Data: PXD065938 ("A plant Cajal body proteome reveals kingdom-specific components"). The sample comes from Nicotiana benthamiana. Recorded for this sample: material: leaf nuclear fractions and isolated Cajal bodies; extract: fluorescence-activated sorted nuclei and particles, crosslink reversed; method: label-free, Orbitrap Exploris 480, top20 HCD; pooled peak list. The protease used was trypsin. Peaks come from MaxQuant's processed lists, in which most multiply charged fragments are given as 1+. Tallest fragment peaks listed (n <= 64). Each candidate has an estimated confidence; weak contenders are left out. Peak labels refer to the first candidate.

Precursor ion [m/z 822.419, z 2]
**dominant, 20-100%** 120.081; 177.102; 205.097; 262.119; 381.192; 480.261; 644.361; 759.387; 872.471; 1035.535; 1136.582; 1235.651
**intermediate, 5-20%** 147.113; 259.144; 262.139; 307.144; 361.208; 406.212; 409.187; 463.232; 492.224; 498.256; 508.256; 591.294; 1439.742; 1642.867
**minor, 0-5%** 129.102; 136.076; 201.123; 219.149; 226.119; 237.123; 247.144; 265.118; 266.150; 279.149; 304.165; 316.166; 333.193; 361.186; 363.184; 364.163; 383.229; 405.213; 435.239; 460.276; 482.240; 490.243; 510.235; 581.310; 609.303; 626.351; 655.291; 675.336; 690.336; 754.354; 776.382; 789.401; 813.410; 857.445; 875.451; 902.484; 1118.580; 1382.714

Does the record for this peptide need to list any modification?
The answer is no.

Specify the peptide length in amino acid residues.
15 residues in total.

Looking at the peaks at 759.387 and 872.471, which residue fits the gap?
Measured gap 113.084 versus residue mass 113.084: a match to leucine or isoleucine (L/I).

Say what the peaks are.
imm F (120.08), y1-H2O (129.10), imm Y (136.08), y1 (147.11), a2 (177.10), internal VT (201.12), b2 (205.10), internal FV-CO (219.15), internal TY-CO (237.12), internal FV (247.14), b3 (262.12), y2 (262.14), internal TY (265.12), internal GFV (304.17), y3 (361.21), a4 (381.19), internal PSVV (383.23), internal GFVT (405.21), b4 (409.19), y4 (460.28), a5 (480.26), b5-H2O (490.24), internal PSVVD (498.26), b5 (508.26), a6 (581.31), b6-H2O (591.29), b6 (609.30), y6-H2O (626.35), y6 (644.36), b7-H2O (754.35), y7 (759.39), prec-H2O^2 (813.41), y8 (872.47), y9 (1035.54), y10-H2O (1118.58), y10 (1136.58), y11 (1235.65), y13 (1439.74)

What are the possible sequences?
GFGFVTYLDPSVVDK
Posterior probability: 0.99
Close rivals: -

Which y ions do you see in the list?
y1, y2, y3, y4, y6, y7, y8, y9, y10, y11 and y13.

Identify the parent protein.
Heterogeneous nuclear ribonucleoprotein 1 (LOC104222707, A0A1U7VWW5, Nicotiana sylvestris), residues 91 to 105.

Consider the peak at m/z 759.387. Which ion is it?
Ion: y7. m/z: 759.387. Corresponds to the last 7 residues (DPSVVDK), charge 1+.